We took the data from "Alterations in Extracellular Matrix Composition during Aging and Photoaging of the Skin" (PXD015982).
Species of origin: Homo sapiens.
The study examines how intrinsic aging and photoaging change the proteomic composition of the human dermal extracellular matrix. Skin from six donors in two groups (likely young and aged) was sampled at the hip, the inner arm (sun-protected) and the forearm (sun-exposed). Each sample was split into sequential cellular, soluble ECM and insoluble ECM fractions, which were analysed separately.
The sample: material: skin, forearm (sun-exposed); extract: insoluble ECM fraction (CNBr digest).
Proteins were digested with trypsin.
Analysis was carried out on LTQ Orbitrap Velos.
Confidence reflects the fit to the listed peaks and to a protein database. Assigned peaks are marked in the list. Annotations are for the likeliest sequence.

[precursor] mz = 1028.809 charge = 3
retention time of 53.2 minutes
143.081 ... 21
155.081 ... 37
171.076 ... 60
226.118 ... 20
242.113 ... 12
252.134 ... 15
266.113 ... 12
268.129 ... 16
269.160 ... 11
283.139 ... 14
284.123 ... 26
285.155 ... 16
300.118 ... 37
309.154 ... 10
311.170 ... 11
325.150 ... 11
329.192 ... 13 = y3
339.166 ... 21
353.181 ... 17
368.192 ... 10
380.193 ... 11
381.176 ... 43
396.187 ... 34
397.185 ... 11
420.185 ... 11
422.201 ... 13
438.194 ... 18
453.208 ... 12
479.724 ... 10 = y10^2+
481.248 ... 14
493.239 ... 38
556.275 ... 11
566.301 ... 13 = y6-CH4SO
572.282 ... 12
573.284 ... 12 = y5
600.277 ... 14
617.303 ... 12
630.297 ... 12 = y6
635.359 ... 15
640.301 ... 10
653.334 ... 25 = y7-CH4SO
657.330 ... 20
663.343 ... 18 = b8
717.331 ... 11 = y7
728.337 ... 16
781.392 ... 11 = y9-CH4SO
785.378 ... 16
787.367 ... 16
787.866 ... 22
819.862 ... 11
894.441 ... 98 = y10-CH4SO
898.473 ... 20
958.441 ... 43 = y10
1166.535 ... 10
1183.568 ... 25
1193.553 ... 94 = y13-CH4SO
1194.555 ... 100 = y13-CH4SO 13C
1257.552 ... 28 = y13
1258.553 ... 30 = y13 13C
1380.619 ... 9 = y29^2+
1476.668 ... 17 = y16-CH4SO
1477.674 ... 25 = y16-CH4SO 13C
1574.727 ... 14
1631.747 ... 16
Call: GLPGPP(ox)GAP(ox)GPQGFQGPPGEP(ox)GEP(ox)GASGPM(ox)GPR, outside chance, 25% / GLP(ox)GPPGAP(ox)GPQGFQGPPGEP(ox)GEP(ox)GASGPM(ox)GPR, outside chance, 10%
The doubt is over which residue is modified.
Neutral mass: 3083.405 Da